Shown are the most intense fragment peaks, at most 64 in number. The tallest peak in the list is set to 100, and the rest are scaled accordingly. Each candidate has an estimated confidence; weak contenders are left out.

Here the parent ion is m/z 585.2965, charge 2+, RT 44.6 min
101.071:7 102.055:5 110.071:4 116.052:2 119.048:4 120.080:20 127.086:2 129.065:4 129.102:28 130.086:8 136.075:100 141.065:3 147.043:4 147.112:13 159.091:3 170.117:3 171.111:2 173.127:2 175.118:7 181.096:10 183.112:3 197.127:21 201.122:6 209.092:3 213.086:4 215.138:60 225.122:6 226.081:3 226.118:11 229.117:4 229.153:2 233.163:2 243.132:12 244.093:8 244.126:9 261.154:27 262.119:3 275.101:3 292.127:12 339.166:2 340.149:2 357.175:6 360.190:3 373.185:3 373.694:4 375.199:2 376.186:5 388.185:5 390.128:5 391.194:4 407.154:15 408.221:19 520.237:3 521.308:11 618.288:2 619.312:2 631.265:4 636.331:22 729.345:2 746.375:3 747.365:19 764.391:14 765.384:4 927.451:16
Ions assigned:
147.112,y1+
261.154,y2+
408.221,y3+
521.308,y4+
636.331,y5+
764.391,y6+
927.451,y7+
243.132,b2+
129.102,y1-H2O+
130.086,y1-NH3+
244.126,y2-NH3+
391.194,y3-NH3+
746.375,y6-H2O+
747.365,y6-NH3+
373.694,y6-H2O++
225.122,b2-H2O+
388.185,b3-H2O+
631.265,b5-H2O+
102.055,a1+
215.138,a2+
201.122,DL-CO internal
229.117,DL internal
244.093,QD internal
262.119,FN internal
292.127,YQ internal
357.175,QDL internal
375.199,LFN internal
376.186,DLF internal
407.154,YQD internal
520.237,LYQD internal
101.071,immonium Q
120.080,immonium F
136.075,immonium Y
Ranking:
1) ELYQDLFNK (prob. 85%)
2) EIYQDLFNK (prob. 15%)
Leucine and isoleucine cannot be told apart here.
PTMs: none | Molecular formula: C54H80N12O17 | Calculated mass: 1168.5764 Da | Mass error: +1.7 ppm | Matched intensity: 79%

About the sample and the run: Protease for the digest: trypsin. The experiment used Q Exactive HF-X as its mass spectrometer.